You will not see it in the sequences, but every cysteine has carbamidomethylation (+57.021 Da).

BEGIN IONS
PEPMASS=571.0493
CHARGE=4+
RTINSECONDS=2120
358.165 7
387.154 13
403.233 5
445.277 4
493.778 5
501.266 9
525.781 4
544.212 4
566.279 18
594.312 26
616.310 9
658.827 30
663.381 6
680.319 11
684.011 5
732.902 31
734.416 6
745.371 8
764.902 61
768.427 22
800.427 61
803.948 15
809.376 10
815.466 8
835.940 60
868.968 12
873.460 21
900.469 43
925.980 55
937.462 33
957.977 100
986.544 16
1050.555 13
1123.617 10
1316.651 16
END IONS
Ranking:
1. GPVIDEAALVEHLKENPM(ox)FR, 99%
Modified residues: oxidation on M18
Molecular formula: C101H161N27O31S
Measured neutral mass: 2280.168 Da
Residues the ladder does not order: G1-I4, L9-V10, P17-R20
Annotation:
  358.165 internal IDE
  387.154 internal DEAA
  493.778 y8-CH4SO²⁺
  525.781 y8²⁺
  566.279 y4
  594.312 y9²⁺
  616.310 b12²⁺
  658.827 y10²⁺
  680.319 y5
  732.902 y12-CH4SO²⁺
  745.371 y6-CH4SO
  764.902 y12²⁺
  768.427 y13-CH4SO²⁺
  800.427 y13²⁺
  803.948 y14-CH4SO²⁺
  809.376 y6
  835.940 y14²⁺
  873.460 y7-CH4SO
  900.469 y15²⁺
  925.980 y16-CH4SO²⁺
  937.462 y7
  957.977 y16²⁺
  986.544 y8-CH4SO
  1050.555 y8
  1316.651 y10

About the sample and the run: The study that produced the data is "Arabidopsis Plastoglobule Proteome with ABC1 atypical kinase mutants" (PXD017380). Species of origin: Arabidopsis thaliana. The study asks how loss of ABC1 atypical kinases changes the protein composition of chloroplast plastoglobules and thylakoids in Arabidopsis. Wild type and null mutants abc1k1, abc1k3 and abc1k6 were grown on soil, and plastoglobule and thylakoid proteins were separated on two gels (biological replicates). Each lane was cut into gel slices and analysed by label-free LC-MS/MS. Sample details: strain: Col-0; time: 2.5 weeks growth; medium: soil, 16 hour photoperiod. The protease here was trypsin. Instrument | Q Exactive.